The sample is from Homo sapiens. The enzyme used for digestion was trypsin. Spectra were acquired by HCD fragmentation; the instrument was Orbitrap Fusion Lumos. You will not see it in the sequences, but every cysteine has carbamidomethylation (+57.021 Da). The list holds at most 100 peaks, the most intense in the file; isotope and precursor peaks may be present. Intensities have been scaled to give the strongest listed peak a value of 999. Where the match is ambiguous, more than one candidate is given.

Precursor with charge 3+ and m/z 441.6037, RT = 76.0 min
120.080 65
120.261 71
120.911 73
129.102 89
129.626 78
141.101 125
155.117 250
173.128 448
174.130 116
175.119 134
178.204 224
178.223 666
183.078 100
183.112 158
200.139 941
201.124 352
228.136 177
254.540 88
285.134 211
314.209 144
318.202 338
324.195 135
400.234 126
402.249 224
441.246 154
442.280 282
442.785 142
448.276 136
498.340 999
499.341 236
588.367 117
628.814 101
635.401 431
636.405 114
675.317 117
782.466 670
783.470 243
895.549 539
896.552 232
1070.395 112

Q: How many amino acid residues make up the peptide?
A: Residue count: 11.

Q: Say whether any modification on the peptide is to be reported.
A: No reportable modification.

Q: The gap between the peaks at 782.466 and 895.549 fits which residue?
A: The peaks are 113.083 apart, matching leucine or isoleucine (L/I) with residue mass 113.084.

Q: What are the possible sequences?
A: NITVIFHPLLR
Conf.: 0.99
Not ruled out: -

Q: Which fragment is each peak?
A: y4 (498.340); a2 (200.139); y6 (782.466); y7 (895.549); TV-28 internal (173.128); y5 (635.401); TV internal (201.124); y5(2+) (318.202); y6 M+1 (783.470); y4 M+1 (499.341); y7 M+1 (896.552); FH internal (285.134); b2 (228.136); TV-18 internal (183.112); ITV internal (314.209); y7(2+) (448.276); y1 (175.119); TV-28 internal M+1 (174.130); y5 M+1 (636.405); F immonium (120.080)

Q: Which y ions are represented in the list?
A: y1, y4, y5, y6 and y7.

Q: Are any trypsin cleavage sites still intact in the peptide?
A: No, none.

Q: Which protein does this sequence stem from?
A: Exocyst complex component 4 (EXOC4, Q96A65), residues 495 to 505.

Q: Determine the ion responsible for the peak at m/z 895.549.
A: At m/z 895.549: y7, corresponding to the last 7 residues (IFHPLLR), charge 1+.